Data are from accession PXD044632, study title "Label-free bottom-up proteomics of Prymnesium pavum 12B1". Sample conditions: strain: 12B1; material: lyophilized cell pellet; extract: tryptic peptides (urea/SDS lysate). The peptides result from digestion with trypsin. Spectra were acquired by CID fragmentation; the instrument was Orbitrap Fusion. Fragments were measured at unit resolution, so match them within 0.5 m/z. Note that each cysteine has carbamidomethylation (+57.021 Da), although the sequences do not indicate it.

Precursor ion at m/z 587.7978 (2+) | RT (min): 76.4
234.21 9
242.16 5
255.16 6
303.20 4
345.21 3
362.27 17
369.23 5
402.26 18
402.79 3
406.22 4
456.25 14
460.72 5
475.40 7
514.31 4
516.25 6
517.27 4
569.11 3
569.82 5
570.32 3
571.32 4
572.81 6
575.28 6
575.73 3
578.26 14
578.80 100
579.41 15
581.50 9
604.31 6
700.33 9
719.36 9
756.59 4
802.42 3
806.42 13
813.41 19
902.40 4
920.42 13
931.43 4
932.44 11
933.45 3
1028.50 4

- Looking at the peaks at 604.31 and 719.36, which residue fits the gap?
  A residue mass of 115.03, that of aspartate (D), matches the observed gap of 115.05.

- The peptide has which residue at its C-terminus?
  Lysine [K].

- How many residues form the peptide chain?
  Peptide length = 10 residues.

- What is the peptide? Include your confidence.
  (fo)-LINSDEIQSK (confidence 0.85)

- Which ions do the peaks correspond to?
  234.21 is y2 | 255.16 is b2 | 345.21 is y3-NH3 | 362.27 is y3 | 369.23 is b3 | 456.25 is b4 | 460.72 is y8^2 | 475.40 is y4 | 571.32 is b5 | 578.80 is precursor-H2O^2 | 604.31 is y5 | 700.33 is b6 | 719.36 is y6 | 806.42 is y7 | 813.41 is b7 | 902.40 is y8-H2O | 920.42 is y8 | 1028.50 is b9